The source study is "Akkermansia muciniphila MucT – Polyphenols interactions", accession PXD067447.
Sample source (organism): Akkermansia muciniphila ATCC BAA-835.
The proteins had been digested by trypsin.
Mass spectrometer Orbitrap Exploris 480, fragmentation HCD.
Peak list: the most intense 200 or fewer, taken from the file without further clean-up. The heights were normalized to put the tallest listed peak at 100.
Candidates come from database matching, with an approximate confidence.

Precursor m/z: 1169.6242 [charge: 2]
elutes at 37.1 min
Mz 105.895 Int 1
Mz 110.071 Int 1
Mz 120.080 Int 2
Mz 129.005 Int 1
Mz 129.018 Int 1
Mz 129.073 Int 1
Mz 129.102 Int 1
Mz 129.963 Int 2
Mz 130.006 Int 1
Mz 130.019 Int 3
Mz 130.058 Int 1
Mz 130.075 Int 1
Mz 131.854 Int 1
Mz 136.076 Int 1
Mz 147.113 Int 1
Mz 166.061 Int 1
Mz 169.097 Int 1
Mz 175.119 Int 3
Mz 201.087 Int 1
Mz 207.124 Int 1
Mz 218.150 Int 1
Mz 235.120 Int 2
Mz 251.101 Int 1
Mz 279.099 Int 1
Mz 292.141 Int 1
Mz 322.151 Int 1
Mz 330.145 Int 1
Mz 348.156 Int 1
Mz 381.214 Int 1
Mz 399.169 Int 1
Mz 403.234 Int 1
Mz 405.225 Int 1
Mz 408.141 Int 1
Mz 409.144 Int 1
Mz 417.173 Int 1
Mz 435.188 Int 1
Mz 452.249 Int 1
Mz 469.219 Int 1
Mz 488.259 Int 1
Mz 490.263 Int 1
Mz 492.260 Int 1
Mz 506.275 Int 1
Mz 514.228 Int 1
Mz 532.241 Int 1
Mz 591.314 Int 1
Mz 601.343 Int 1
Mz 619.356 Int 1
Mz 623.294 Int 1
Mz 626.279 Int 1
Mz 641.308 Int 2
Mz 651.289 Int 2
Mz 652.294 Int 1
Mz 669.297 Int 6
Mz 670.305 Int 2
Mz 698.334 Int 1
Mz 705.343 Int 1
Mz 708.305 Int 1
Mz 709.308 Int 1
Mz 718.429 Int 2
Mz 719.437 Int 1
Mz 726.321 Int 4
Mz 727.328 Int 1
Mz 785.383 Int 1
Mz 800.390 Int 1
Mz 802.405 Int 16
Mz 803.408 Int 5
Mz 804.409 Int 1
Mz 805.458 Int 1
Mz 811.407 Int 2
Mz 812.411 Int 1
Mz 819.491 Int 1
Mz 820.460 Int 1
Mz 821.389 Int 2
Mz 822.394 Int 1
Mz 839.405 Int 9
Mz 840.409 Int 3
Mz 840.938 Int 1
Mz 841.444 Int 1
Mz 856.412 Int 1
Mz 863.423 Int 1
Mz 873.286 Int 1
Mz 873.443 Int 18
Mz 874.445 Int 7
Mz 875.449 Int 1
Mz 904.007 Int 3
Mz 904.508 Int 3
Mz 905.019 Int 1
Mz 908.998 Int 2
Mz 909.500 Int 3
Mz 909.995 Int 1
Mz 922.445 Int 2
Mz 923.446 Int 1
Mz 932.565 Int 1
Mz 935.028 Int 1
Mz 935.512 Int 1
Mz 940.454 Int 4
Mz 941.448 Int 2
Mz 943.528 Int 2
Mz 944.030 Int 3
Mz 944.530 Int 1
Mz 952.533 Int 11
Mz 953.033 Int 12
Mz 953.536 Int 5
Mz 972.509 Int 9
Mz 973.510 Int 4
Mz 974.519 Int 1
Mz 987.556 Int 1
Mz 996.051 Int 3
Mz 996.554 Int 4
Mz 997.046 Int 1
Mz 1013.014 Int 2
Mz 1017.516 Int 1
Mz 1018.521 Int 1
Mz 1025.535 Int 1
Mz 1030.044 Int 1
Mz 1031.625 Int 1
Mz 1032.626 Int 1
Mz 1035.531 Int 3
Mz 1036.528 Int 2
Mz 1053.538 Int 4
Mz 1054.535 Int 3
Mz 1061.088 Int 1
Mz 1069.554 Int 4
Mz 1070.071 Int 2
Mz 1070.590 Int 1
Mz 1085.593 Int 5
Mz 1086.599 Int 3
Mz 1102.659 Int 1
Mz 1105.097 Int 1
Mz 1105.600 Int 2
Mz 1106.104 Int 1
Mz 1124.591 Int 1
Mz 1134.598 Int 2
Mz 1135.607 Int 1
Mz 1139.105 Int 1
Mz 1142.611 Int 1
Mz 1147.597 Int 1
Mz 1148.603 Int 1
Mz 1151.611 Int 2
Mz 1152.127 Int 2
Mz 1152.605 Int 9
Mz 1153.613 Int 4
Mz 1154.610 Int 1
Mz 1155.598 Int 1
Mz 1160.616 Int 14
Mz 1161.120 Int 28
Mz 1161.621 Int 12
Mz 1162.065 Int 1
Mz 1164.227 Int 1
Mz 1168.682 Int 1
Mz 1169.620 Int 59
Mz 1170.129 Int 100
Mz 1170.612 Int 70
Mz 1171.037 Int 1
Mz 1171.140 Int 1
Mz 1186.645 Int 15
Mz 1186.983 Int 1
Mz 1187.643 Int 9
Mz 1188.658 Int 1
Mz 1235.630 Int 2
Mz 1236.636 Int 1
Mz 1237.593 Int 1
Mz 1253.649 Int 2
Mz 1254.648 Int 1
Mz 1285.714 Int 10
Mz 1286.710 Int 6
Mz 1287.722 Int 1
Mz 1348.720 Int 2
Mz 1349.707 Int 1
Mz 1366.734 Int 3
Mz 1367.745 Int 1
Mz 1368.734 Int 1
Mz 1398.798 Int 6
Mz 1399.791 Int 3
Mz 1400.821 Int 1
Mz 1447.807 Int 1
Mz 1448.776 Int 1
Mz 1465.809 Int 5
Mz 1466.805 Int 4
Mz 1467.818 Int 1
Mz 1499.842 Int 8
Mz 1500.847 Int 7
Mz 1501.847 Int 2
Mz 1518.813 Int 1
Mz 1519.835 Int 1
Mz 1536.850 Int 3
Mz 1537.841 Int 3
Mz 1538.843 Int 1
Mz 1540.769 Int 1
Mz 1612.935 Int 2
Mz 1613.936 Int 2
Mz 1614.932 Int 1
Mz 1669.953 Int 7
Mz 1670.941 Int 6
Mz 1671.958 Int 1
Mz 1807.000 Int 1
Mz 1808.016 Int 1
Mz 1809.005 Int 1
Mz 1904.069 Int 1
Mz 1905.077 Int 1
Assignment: EAFSPHGLTLVTLVAPNTSVER
Probability: 99%
Modifications: none; Molecular formula: C104H168N28O33; Precursor error: +0.4 ppm; Cleavages seen: 19 of 21; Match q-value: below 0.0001; Source protein: Tryptophan synthase alpha chain (trpA, B2ULH0); Protein positions: 145-166; Protein's organism: Akkermansia muciniphila; Order not fixed by the main ion series: P16-N17, V20-E21
Assignments: 110.071 imm. H, 120.080 imm. F, 169.097 int AP, 175.119 y1, 201.087 b2, 207.124 int PH-CO, 235.120 int PH, 292.141 int PHG, 322.151 int SPH, 330.145 b3-H2O, 348.156 b3, 403.234 y3, 405.225 int PHGL, 417.173 b4-H2O, 435.188 b4, 469.219 int FSPH, 490.263 y4, 506.275 int PHGLT, 514.228 b5-H2O, 532.241 b5, 591.314 y5, 619.356 int PHGLTL, 641.308 a6, 651.289 b6-H2O, 652.294 b6-H2O 13C, 669.297 b6, 670.305 b6 13C, 708.305 b7-H2O, 709.308 b7-H2O 13C, 726.321 b7, 727.328 b7 13C, 785.383 y7-NH3, 802.405 y7, 803.408 y7 13C, 804.409 y7 13C2, 811.407 a8, 812.411 a8 13C, 821.389 b8-H2O, 822.394 b8-H2O 13C, 839.405 b8, 840.409 b8 13C, 856.412 y8-NH3, 873.443 y8, 874.445 y8 13C, 875.449 y8 13C2, 904.007 y17^2+, 904.508 y17^2+ 13C, 922.445 b9-H2O, 923.446 b9-H2O 13C, 940.454 b9, 943.528 y18-H2O^2+, 944.030 y18-H2O^2+ 13C, 944.530 y18-H2O^2+ 13C2, 952.533 y18^2+, 953.033 y18^2+ 13C, 953.536 y18^2+ 13C2, 972.509 y9, 973.510 y9 13C, 974.519 y9 13C2, 996.051 y19^2+, 996.554 y19^2+ 13C, 1025.535 a10, 1035.531 b10-H2O, 1036.528 b10-H2O 13C, 1053.538 b10, 1054.535 b10 13C, 1085.593 y10, 1086.599 y10 13C, 1105.097 y21^2+, 1105.600 y21^2+ 13C, 1106.104 y21^2+ 13C2, 1134.598 b11-H2O, 1135.607 b11-H2O 13C, 1152.605 b11, 1153.613 b11 13C, 1154.610 b11 13C2, 1160.616 precursor-H2O^2+, 1161.120 precursor-NH3^2+, 1161.621 precursor-NH3^2+ 13C, 1169.620 precursor^2+, 1170.129 precursor^2+ 13C, 1186.645 y11, 1187.643 y11 13C, 1253.649 b12, 1254.648 b12 13C, 1285.714 y12, 1286.710 y12 13C, 1287.722 y12 13C2, 1348.720 b13-H2O, 1366.734 b13, 1367.745 b13 13C, 1398.798 y13, 1399.791 y13 13C, 1447.807 b14-H2O, 1465.809 b14, 1466.805 b14 13C, 1467.818 b14 13C2, 1499.842 y14, 1500.847 y14 13C, 1501.847 y14 13C2, 1536.850 b15, 1537.841 b15 13C, 1538.843 b15 13C2, 1612.935 y15, 1613.936 y15 13C, 1614.932 y15 13C2, 1669.953 y16, 1807.000 y17, 1808.016 y17 13C, 1809.005 y17 13C2, 1904.069 y18, 1905.077 y18 13C
Likely also present: SDIPSNEQIRTALDNAYAYAK, charge 2, m/z 1170.58; its peaks: 147.113 y1, 218.150 y2, 381.214 y3, 452.249 y4, 800.390 y7, 1540.769 b14